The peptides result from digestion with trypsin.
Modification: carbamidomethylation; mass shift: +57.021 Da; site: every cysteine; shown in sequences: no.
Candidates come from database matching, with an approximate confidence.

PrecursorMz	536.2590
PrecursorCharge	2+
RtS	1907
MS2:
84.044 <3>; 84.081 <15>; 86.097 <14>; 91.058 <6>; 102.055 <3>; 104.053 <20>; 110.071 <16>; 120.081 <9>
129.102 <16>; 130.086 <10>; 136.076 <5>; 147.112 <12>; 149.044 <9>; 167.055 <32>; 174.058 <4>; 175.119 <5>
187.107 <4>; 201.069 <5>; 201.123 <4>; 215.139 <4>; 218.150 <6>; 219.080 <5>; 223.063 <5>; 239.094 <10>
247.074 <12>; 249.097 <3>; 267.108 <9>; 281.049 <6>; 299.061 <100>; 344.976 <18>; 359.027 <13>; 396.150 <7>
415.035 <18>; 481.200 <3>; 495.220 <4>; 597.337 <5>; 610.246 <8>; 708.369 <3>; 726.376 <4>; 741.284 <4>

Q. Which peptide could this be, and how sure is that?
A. MDVEHEIAK
Confidence: confident, 99%

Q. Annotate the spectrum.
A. y1 (147.11), y2 (218.15), y5 (597.34), y6 (726.38), b2 (247.07), b6 (741.28), y1-H2O (129.10), y1-NH3 (130.09), y2-NH3 (201.12), y6-H2O (708.37), a2 (219.08), int. EHE (396.15), int. DVEH (481.20), int. VEHE (495.22), imm. E-H2O (84.04), imm. K-NH3 (84.08), imm. L/I (86.10), imm. E (102.06), imm. M (104.05), imm. H (110.07)

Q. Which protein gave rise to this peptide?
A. T-complex protein 1 subunit epsilon (G4VF75), residues 86 to 94.